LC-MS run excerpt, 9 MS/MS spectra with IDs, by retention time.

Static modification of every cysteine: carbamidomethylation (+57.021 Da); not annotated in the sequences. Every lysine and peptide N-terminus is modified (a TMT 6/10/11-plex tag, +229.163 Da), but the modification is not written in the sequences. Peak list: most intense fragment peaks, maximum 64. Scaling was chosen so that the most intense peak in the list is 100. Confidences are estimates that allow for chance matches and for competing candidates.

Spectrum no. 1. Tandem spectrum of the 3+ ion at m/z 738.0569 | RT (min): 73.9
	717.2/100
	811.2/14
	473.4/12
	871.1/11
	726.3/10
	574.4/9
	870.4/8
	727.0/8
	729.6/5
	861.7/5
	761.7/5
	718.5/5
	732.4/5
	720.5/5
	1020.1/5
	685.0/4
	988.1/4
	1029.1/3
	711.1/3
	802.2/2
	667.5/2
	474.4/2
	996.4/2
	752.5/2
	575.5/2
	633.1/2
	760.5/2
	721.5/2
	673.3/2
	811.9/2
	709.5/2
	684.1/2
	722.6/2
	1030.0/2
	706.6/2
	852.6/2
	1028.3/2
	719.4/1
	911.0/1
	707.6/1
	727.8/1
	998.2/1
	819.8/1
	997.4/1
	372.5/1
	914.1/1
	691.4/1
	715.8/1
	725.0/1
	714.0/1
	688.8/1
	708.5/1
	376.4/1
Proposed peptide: VTASMDSGAGGTSTSVTPK 0.90
Cleavages seen: 4 of 18
Taxon: Homo sapiens
Stretches of unproven order: V1-T12, S13-T14, S15-V16, P18-K19
Peak identities:
473.4  y(2)
574.4  y(3)
760.5  y(5)
633.1  b(12)(2+)
727.0  b(14)(2+)
870.4  b(17)(2+)
667.5  b(13)-18(2+)
811.2  b(16)-18(2+)
732.4  precursor-18(3+)
474.4  y(2) isotope
575.5  y(3) isotope

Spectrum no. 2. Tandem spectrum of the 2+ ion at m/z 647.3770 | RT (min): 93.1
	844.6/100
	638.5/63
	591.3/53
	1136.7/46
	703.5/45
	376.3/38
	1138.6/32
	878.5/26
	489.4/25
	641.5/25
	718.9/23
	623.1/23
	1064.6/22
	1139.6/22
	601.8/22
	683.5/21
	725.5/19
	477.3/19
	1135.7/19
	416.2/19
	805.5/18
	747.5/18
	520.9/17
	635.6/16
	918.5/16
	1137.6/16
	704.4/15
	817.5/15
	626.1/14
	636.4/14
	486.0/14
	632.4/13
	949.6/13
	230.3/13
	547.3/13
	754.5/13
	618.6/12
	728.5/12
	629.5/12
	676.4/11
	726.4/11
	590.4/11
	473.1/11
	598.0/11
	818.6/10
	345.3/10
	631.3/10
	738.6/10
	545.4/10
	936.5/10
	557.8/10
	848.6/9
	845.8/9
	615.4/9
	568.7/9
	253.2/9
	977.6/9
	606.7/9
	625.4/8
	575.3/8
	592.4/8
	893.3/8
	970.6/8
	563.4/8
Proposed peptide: DMDIITK 0.95
Cleavages seen: 5 of 6
Taxon: Homo sapiens
Stretches of unproven order: M2-D3
Peak identities:
376.3  y(1)
477.3  y(2)
590.4  y(3)
703.5  y(4)
949.6  y(6)
345.3  b(1)
591.3  b(3)
817.5  b(5)
918.5  b(6)
563.4  a(3)
638.5  precursor-18(2+)
592.4  b(3) isotope

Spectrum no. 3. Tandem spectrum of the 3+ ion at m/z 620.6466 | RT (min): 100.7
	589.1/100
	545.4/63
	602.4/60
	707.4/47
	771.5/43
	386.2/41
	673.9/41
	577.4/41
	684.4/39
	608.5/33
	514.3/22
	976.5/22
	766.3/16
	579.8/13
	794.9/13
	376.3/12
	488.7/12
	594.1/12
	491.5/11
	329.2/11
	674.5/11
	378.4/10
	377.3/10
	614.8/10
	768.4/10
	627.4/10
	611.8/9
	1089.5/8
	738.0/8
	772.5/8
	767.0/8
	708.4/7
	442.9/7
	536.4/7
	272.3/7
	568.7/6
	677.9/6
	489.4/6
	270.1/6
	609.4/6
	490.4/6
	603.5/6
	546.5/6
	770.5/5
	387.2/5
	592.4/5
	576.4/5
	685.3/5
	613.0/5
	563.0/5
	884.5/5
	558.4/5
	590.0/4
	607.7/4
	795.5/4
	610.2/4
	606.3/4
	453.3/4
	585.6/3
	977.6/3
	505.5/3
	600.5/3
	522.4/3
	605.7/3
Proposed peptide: CVSMPGDISGLQGGPR 0.99
Cleavages seen: 11 of 15
Taxon: Homo sapiens
Stretches of unproven order: C1-V2, P5-D7, P15-R16
Peak identities:
272.3  y(2)
329.2  y(3)
386.2  y(4)
514.3  y(5)
627.4  y(6)
684.4  y(7)
771.5  y(8)
884.5  y(9)
442.9  y(9)(2+)
577.4  y(12)(2+)
489.4  b(2)
576.4  b(3)
707.4  b(4)
976.5  b(7)
488.7  b(7)(2+)
1089.5  b(8)
545.4  b(8)(2+)
589.1  b(9)(2+)
673.9  b(11)(2+)
738.0  b(12)(2+)
766.3  b(13)(2+)
794.9  b(14)(2+)
491.5  y(10)-18(2+)
558.4  b(3)-18
579.8  b(9)-18(2+)
608.5  b(10)-18(2+)
614.8  precursor-18(3+)
387.2  y(4) isotope
685.3  y(7) isotope
708.4  b(4) isotope
772.5  y(8) isotope
977.6  b(7) isotope

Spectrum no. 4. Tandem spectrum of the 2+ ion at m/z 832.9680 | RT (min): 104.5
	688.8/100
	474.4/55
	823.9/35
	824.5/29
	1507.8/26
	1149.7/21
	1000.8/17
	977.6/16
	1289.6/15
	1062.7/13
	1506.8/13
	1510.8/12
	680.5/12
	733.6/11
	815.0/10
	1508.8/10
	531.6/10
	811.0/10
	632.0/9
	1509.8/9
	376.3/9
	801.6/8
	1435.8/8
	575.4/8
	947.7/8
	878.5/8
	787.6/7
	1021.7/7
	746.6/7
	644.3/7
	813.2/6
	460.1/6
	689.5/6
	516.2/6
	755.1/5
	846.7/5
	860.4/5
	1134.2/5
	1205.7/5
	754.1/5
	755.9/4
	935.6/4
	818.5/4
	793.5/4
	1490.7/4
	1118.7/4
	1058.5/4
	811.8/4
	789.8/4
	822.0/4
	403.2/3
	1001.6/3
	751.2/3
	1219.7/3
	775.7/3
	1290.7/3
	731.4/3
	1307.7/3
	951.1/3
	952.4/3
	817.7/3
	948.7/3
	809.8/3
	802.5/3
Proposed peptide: DDALSFVPSQK 0.98
Cleavages seen: 6 of 10
Taxon: Homo sapiens
Stretches of unproven order: D1-D2, A3-L4, P8-Q10
Peak identities:
376.3  y(1)
688.8  y(4)
787.6  y(5)
1021.7  y(7)
1205.7  y(9)
460.1  b(2)
644.3  b(4)
731.4  b(5)
878.5  b(6)
977.6  b(7)
1289.6  b(10)
860.4  b(6)-18
823.9  precursor-18(2+)
1290.7  b(10) isotope

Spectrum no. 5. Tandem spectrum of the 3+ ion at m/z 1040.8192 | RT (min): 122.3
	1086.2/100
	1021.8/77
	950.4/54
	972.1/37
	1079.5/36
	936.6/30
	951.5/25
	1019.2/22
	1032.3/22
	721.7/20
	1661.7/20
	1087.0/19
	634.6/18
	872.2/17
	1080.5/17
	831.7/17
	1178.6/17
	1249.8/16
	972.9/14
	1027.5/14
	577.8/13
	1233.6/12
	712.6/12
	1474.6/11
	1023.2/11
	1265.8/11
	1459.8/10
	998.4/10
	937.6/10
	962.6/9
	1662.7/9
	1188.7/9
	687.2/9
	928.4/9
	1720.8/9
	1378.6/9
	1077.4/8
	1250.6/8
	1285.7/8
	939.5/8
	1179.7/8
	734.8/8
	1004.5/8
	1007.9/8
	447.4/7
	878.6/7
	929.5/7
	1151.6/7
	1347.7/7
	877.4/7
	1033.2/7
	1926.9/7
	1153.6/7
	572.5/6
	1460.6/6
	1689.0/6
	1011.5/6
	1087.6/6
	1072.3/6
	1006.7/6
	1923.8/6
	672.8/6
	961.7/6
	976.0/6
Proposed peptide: EHNSMWASLSSPDAEAVEPDFSSIER 0.90
Cleavages seen: 9 of 25
Taxon: Homo sapiens
Stretches of unproven order: E1-L9, P12-A14, P19-F21, S22-R26
Peak identities:
950.4  y(8)
1079.5  y(9)
1178.6  y(10)
1249.8  y(11)
1378.6  y(12)
1661.7  y(15)
831.7  y(15)(2+)
1285.7  b(9)
687.2  b(10)(2+)
1459.8  b(11)
872.2  b(14)(2+)
936.6  b(15)(2+)
972.1  b(16)(2+)
1021.8  b(17)(2+)
1086.2  b(18)(2+)
1265.8  b(21)(2+)
1077.4  b(18)-18(2+) or b(18)-17(2+)
951.5  y(8) isotope
1080.5  y(9) isotope
1179.7  y(10) isotope
1250.6  y(11) isotope
1460.6  b(11) isotope
1662.7  y(15) isotope

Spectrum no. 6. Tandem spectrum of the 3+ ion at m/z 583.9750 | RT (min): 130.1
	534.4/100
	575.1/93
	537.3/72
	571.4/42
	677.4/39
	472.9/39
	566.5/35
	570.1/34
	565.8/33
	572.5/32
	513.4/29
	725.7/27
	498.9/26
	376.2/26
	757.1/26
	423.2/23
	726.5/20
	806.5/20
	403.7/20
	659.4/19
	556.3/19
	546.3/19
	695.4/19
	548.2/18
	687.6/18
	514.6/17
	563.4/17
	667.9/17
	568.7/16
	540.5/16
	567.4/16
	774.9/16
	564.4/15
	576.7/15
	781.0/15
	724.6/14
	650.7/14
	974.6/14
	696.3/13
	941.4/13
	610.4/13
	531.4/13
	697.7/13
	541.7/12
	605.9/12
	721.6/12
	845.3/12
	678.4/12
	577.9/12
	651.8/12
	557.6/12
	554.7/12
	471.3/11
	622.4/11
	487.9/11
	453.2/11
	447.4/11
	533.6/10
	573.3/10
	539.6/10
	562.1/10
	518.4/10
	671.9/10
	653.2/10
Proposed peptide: NFPEQVFQDLQR 0.90
Cleavages seen: 6 of 11
Taxon: Homo sapiens
Stretches of unproven order: N1-Q5, Q11-R12
Peak identities:
531.4  y(4)
659.4  y(5)
806.5  y(6)
403.7  y(6)(2+)
453.2  y(7)(2+)
845.3  b(5)
472.9  b(6)(2+)
546.3  b(7)(2+)
610.4  b(8)(2+)
667.9  b(9)(2+)
724.6  b(10)(2+)
537.3  b(7)-18(2+)

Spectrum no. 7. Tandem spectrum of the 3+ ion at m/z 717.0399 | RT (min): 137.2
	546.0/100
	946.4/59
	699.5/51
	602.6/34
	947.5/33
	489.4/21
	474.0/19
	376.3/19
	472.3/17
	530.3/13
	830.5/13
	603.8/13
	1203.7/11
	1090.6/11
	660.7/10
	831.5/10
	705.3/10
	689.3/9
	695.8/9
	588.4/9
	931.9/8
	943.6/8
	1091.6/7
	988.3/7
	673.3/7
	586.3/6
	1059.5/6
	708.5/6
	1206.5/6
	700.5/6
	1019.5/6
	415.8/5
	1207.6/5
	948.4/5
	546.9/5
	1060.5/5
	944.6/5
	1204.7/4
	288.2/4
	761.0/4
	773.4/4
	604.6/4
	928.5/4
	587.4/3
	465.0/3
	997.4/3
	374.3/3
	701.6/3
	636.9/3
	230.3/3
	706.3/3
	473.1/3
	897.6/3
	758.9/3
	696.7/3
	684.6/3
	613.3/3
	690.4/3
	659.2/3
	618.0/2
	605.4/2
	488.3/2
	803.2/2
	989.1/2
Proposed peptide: ELNMIIM(ox)LPDETTDLR 0.99
Cleavages seen: 7 of 15
Taxon: Homo sapiens
Stretches of unproven order: E1-L2, M4-I5, P9-D14, L15-R16
Peak identities:
288.2  y(2)
946.4  y(8)
474.0  y(8)(2+)
1059.5  y(9)
530.3  y(9)(2+)
1206.5  y(10)
603.8  y(10)(2+)
660.7  y(11)(2+)
472.3  b(2)
586.3  b(3)
830.5  b(5)
943.6  b(6)
1090.6  b(7)
546.0  b(7)(2+)
1203.7  b(8)
602.6  b(8)(2+)
931.9  b(14)(2+)
928.5  y(8)-18
699.5  b(10)-18(2+)
689.3  a(4)
473.1  b(2) isotope
944.6  b(6) isotope
947.5  y(8) isotope
1060.5  y(9) isotope
1091.6  b(7) isotope
1204.7  b(8) isotope
1207.6  y(10) isotope

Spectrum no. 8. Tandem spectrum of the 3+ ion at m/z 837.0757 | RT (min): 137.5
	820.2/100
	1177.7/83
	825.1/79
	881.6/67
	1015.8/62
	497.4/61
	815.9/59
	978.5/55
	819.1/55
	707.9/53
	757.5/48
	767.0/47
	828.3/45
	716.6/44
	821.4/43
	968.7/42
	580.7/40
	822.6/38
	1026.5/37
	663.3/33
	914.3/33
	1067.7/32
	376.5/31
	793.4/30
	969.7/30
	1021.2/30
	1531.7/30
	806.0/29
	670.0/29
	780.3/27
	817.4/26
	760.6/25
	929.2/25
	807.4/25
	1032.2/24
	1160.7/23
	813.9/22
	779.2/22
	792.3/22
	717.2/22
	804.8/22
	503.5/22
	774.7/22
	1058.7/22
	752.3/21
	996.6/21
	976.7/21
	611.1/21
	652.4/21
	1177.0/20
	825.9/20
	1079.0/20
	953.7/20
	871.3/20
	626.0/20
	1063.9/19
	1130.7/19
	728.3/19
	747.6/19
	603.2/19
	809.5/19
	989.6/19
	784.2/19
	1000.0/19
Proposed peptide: VMSSIGNELANSVWEESSQGR 0.90
Cleavages seen: 7 of 20
Taxon: Homo sapiens
Stretches of unproven order: V1-I5, G6-L9, A10-S12, E16-S17, S18-R21
Peak identities:
663.3  y(6)
792.3  y(7)
978.5  y(8)
747.6  b(5)
1160.7  b(9)
717.2  b(12)(2+)
1531.7  b(13)
1032.2  b(17)(2+)
707.9  b(12)-18(2+)
757.5  b(13)-18(2+)
1130.7  b(19)-18(2+)

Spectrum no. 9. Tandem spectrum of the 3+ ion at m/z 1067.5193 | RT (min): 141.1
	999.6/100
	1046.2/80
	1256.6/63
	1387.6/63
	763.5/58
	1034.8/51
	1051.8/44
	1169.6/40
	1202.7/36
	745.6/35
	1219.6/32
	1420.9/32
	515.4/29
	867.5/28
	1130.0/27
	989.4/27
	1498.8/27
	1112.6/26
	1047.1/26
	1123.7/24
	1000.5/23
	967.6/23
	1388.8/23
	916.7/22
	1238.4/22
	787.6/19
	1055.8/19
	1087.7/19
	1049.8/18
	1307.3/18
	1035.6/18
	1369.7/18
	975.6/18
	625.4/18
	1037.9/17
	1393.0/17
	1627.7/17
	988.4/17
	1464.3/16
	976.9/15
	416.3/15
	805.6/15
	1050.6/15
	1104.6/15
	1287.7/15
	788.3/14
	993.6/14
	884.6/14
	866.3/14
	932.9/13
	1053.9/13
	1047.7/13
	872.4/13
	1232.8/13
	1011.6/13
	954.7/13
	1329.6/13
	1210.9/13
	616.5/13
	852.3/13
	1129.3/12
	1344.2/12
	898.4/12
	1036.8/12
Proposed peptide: WVTFPQVDGQWEELSGLDEEQHSVR 0.99
Cleavages seen: 17 of 24
Taxon: Homo sapiens
Stretches of unproven order: P5-Q6, G9-Q10, D18-H22, V24-R25
Peak identities:
999.6  y(8)
1112.6  y(9)
1169.6  y(10)
1256.6  y(11)
1369.7  y(12)
1498.8  y(13)
1627.7  y(14)
1219.6  y(21)(2+)
416.3  b(1)
515.4  b(2)
616.5  b(3)
763.5  b(4)
988.4  b(6)
1087.7  b(7)
1202.7  b(8)
1387.6  b(10)
852.3  b(12)(2+)
916.7  b(13)(2+)
1420.9  b(22)(2+)
1464.3  b(23)(2+)
867.5  y(7)-17
898.4  y(15)-18(2+)
745.6  b(4)-18
1000.5  y(8) isotope

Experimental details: The sample analysed here came from Homo sapiens. Enzymatic digestion was performed using trypsin. Fragmentation was carried out by CID, with Orbitrap Fusion Lumos as the instrument. Fragments were measured at unit resolution, so match them within 0.5 m/z.